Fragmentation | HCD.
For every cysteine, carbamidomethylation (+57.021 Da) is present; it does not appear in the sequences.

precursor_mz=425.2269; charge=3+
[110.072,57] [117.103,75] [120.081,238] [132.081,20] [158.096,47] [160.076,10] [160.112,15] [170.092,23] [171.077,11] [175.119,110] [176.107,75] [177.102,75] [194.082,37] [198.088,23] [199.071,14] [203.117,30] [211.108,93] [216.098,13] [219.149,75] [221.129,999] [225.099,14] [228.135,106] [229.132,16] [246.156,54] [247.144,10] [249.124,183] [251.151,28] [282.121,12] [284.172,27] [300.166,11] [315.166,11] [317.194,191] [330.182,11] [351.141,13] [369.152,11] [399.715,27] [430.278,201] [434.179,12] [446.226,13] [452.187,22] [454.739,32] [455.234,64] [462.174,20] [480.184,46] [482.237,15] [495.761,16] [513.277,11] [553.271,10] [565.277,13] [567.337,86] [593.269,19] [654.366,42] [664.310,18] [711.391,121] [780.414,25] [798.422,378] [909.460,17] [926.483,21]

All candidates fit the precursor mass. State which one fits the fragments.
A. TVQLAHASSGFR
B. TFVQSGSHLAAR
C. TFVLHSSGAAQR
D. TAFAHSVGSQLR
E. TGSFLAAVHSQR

B, sequence TFVQSGSHLAAR.

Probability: 0.99
Fragment ions: a2 at 221.129 | y8 at 798.422 | immonium F at 120.081 | y4 at 430.278 | y3 at 317.194 | b2 at 249.124 | y7 at 711.391 | y1 at 175.119 | int VQ at 228.135 | y5 at 567.337 | int FV-CO at 219.149 | y9-NH3^2 at 455.234 | immonium H at 110.072 | y2 at 246.156 | y6 at 654.366 | y9-H2O^2 at 454.739 | int HL at 251.151 | y8^2 at 399.715 | y5^2 at 284.172 | y8-H2O at 780.414 | int QS-H2O at 198.088 | y9 at 926.483 | y9-NH3 at 909.460 | y2-NH3 at 229.132 | int SH at 225.099 | int QS at 216.098 | int GSH at 282.121 | y3-NH3 at 300.166 | int SGSH at 369.152 | b3-H2O at 330.182 | int VQS at 315.166 | y10^2 at 513.277 | int FV at 247.144